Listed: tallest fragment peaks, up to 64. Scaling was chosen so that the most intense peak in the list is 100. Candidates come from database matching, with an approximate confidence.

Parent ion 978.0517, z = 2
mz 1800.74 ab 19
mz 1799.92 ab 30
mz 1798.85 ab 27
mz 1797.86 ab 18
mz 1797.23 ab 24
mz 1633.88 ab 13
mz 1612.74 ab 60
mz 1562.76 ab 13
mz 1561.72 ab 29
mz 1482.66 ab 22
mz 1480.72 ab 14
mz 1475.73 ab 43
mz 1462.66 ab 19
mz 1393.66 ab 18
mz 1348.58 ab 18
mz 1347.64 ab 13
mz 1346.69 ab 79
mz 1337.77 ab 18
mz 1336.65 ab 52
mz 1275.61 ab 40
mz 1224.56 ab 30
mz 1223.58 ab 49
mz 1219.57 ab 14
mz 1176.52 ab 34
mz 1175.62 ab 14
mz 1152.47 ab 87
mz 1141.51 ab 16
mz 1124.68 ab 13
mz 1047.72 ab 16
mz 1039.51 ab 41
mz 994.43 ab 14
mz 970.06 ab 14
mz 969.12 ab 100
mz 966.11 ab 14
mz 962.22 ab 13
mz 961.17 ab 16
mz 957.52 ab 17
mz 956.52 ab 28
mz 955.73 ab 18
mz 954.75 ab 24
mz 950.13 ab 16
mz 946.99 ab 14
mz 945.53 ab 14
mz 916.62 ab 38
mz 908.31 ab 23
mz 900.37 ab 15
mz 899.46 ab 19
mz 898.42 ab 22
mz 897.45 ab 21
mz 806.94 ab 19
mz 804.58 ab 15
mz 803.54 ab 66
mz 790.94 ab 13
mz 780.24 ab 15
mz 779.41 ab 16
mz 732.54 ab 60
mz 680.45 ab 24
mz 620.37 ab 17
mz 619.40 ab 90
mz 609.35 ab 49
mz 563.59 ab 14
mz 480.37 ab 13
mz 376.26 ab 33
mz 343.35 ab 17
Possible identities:
  [+229.1629]-IHEAC[+125.0477]MLALGSVK[+229.1629] (99%)
Elemental formula: C81[13C]8H149N19[15N]2O23S2
Calculated mass: 1954.0786 Da
Precursor mass error: +5.3 ppm
Share of listed intensity explained: 66%
From protein: Importin-9 (Ipo9, Q91YE6)
Taxon: Mus musculus
Neutral mass: 1954.089 Da
Stretches of unproven order: none
Peaks accounted for:
376.26 y1 +K[+229.1629]
619.40 y4 +GSV
732.54 y5 +L
803.54 y6 +A
916.62 y7 +L
1047.72 y8 +M
1275.61 y9 +C[+125.0477]
1346.69 y10 +A
1475.73 y11 +E
1612.74 y12 +H
806.94 y12 2+
343.35 b1 +[+229.1629]-I
480.37 b2 +H
609.35 b3 +E
680.45 b4 +A
908.31 b5 +C[+125.0477]
1039.51 b6 +M
1152.47 b7 +L
1223.58 b8 +A
1336.65 b9 +L
1393.66 b10 +G
1480.72 b11 +S
1462.66 b11-H2O
1561.72 b12-H2O
969.12 precursor-H2O 2+
620.37 y4 M+1
804.58 y6 M+1
1224.56 b8 M+1
1337.77 b9 M+1
1347.64 y10 M+1
1562.76 b12-H2O M+1

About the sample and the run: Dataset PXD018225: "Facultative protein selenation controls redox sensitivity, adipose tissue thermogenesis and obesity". The biological material was derived from Mus musculus. The digesting enzyme was trypsin. Fragmentation was carried out by CID, with LTQ Orbitrap Velos as the instrument. Fragment tolerance: 0.5 m/z.